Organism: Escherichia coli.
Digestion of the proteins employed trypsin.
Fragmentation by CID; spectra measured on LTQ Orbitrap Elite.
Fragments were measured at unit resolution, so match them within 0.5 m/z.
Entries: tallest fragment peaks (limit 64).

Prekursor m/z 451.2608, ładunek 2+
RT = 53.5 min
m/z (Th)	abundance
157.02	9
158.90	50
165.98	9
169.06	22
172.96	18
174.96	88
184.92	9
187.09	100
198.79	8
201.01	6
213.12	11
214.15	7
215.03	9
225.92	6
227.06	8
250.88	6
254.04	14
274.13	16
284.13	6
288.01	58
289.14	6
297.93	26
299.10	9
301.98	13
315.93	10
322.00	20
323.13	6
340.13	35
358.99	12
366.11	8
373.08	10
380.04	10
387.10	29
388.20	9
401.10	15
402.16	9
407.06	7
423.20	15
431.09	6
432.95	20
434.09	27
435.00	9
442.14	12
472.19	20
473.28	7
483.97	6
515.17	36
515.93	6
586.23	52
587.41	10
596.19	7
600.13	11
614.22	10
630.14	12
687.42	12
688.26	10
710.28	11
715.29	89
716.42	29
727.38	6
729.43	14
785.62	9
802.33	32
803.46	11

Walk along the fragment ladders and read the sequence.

Precursor record: m/z 451.2608 | charge 2+ | neutral mass 900.507 Da.

In the y series, reading runs from the C-terminus and begins at water plus a proton (19.018):
y1 174.96: +155.94 = R
y3 401.10: +226.14 = perhaps E + P, or L/I + L/I (order unknown)
y4 515.17: +114.07 = N
y5 586.23: +71.06 = A
y6 715.29: +129.06 = E
y7 802.33: +87.04 = S
Spacing between the final y ion and MH+: 99.18 = V

With a proton (1.007) as the starting point, the b ladder from the N-terminus reads:
b ion 187.09: +186.08 = perhaps W, or A + D, or E + G, or S + V (order unknown)
b ion 315.93: +128.84 = E
b ion 387.10: +71.17 = A
b ion 614.22: +227.12 = perhaps A + R, or K/Q + V, or L/I + N (order unknown)
b ion 727.38: +113.16 = L/I
From the final b ion to the full peptide (MH+, water subtracted): 156.12 = R

b 614.22 plus y 401.10 differs from the neutral mass plus two protons by 112.80 = L/I

Result: VSEANLIR, 900.503 Da (calculated). The steps do not tell L from I, so the letters chosen there are not shown by the ladders.

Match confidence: 99%
Peak identities: {"y1-H2O": 157.02, "a2": 158.90, "b2-H2O": 169.06, "y1": 174.96, "b2": 187.09, "a3 or y2": 288.01, "b3-H2O": 297.93, "b3": 315.93, "b4": 387.10, "b4 13C": 388.20, "y3": 401.10, "prec-H2O++": 442.14, "y4": 515.17, "y5": 586.23, "y5 13C": 587.41, "b6-H2O": 596.19, "b6": 614.22, "b7-NH3": 710.28, "y6": 715.29, "y6 13C": 716.42, "b7": 727.38, "y7": 802.33, "y7 13C": 803.46}